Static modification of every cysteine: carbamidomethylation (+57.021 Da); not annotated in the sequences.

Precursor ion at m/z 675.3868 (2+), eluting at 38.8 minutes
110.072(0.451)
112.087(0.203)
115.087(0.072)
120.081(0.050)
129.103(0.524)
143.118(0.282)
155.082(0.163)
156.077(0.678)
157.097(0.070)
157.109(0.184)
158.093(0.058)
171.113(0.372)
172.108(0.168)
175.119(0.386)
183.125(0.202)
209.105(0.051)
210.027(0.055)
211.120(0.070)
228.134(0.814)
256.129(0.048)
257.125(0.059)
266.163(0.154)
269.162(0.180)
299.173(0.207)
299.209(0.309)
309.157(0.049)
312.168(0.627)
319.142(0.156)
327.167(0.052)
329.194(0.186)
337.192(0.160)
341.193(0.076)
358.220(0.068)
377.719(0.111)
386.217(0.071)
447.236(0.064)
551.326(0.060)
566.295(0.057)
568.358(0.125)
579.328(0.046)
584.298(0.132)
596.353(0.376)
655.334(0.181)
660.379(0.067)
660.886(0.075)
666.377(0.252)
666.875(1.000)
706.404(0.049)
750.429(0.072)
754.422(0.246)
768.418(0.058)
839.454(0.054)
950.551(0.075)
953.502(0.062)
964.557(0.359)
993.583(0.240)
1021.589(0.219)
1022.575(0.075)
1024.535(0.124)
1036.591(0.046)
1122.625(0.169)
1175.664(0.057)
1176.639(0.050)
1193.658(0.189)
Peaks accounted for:
- imm(R-NH3), 112.087
- y1-H2O+, 157.109
- y1-NH3+, 158.093
- y1+, 175.119
- b2-NH3+, 211.120
- internal SAP, 256.129
- y3-NH3+, 312.168
- internal ASAP, 327.167
- y3+, 329.194
- a4+, 358.220
- y8++, 377.719
- b4+, 386.217
- a6+, 568.358
- b6-NH3+, 579.328
- b6+, 596.353
- precursor-H2O++, 666.377
- precursor-NH3++, 666.875
- b8+, 750.429
- y8+, 754.422
- b10+, 950.551
- y10+, 964.557
- a11+, 993.583
- b11+, 1021.589
- y12+, 1122.625
- b13+, 1175.664
- y13-NH3+, 1176.639
- y13+, 1193.658
Peptide: RASAPLPGLSAPGR, probability 0.99
Precursor mass error: +1.1 ppm | Explained intensity: 46% | Cleavages seen: 8 of 13 | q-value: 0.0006 | Protein match: Heat shock protein beta-6 (HSPB6, O14558) | Position in protein: 14-27 | Organism: Homo sapiens | Neutral mass: 1348.759 Da | Order not fixed by the main ion series: S3-A4, P5-L6, P7-G8, L9-S10, P12-G13

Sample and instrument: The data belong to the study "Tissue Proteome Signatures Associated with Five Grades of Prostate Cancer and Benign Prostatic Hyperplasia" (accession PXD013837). Sample species: Homo sapiens. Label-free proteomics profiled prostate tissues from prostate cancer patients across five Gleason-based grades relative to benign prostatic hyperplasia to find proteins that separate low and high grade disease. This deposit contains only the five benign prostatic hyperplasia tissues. Conditions of this sample: material: prostate tissue; clinical group: benign prostatic hyperplasia. Proteolytic enzyme: trypsin. MS instrument: Q Exactive | fragmentation: HCD.